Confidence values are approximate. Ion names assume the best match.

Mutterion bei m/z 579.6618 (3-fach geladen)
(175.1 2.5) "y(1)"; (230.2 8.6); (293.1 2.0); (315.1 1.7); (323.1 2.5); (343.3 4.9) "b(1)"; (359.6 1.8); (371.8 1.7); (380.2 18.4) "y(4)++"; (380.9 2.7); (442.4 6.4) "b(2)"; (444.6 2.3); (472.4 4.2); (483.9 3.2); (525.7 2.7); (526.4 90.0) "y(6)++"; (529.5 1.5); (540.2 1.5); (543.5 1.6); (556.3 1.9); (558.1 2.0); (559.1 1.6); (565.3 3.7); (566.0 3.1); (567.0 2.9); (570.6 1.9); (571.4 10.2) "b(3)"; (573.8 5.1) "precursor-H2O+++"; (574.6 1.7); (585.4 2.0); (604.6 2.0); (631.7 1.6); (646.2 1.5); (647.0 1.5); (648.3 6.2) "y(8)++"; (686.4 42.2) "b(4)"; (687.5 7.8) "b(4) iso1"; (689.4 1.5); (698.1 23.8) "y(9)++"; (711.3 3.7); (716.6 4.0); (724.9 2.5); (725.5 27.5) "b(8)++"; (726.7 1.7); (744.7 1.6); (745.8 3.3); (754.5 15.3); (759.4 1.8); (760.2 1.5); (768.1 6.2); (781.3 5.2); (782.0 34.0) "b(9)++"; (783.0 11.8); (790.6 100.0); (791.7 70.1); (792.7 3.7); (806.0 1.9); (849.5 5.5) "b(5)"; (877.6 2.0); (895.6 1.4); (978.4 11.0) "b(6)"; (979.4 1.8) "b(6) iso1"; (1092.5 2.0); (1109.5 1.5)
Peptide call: [TMT6plex]-LVEDM[Dioxidation]ENK[TMT6plex]IR 90%
Mods: a TMT 6/10/11-plex tag on the N-terminus, dioxidation on M5 and a TMT 6/10/11-plex tag on K8 | Theoretical neutral mass: 1735.9544 Da | Mass error: +5.3 ppm | Bond coverage: 8 of 9 | Protein's organism: Homo sapiens | Order not fixed by the main ion series: N7-K8

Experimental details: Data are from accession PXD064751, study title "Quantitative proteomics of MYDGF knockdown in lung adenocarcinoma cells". Taxonomy: Homo sapiens. The study examines which biological processes MYDGF regulates in lung cells, following its identification as a candidate regulator in EGFR wild-type lung adenocarcinoma. Cells from a normal lung fibroblast line, an EGFR wild-type and an EGFR-mutant adenocarcinoma line were treated with control or MYDGF siRNA and compared by TMT 6-plex proteomics. All six runs are strong cation exchange fractions of one pooled TMT mix. Enzyme: trypsin. Setup: Orbitrap Fusion Lumos, CID. Fragments were measured at unit resolution, so match them within 0.5 m/z.